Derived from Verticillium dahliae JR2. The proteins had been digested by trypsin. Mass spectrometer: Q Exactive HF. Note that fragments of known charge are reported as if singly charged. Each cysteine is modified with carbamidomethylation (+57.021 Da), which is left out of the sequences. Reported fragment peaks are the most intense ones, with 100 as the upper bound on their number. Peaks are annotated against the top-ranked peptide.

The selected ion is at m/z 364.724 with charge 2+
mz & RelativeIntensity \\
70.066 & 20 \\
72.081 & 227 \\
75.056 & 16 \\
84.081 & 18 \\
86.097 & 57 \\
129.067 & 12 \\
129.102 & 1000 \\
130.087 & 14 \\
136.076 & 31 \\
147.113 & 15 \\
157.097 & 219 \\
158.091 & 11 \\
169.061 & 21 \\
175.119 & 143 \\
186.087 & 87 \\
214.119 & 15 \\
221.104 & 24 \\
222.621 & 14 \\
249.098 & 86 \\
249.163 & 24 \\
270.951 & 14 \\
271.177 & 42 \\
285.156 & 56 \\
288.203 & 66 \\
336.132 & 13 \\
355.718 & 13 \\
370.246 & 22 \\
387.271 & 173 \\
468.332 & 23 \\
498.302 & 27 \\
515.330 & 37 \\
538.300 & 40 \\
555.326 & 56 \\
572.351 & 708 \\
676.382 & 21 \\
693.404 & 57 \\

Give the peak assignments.
175.119 -> y1+ +R | 288.203 -> y2+ +I | 387.271 -> y3+ +V | 515.330 -> y4+ +Q | 572.351 -> y5+ +G | 157.097 -> b2+ +GV | 214.119 -> b3+ +G | 158.091 -> y1-NH3+ | 271.177 -> y2-NH3+ | 370.246 -> y3-NH3+ | 498.302 -> y4-NH3+ | 555.326 -> y5-NH3+ | 129.102 -> a2+ | 355.718 -> prec-H2O++ | 186.087 -> internal GQ | 285.156 -> internal VGQ | 72.081 -> imm. V | 86.097 -> imm. L/I

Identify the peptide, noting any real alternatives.
1) GVGQVIR [confident]

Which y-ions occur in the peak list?
y1, y2, y3, y4 and y5.

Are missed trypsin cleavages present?
There are none.

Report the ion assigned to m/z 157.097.
The signal at m/z 157.097 corresponds to b2+, namely the first 2 residues (GV), charge 1+.

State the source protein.
peptidylprolyl isomerase (VDGE_00423, A0A444S8M8), residues 93 to 99 (shared; other genes: 1).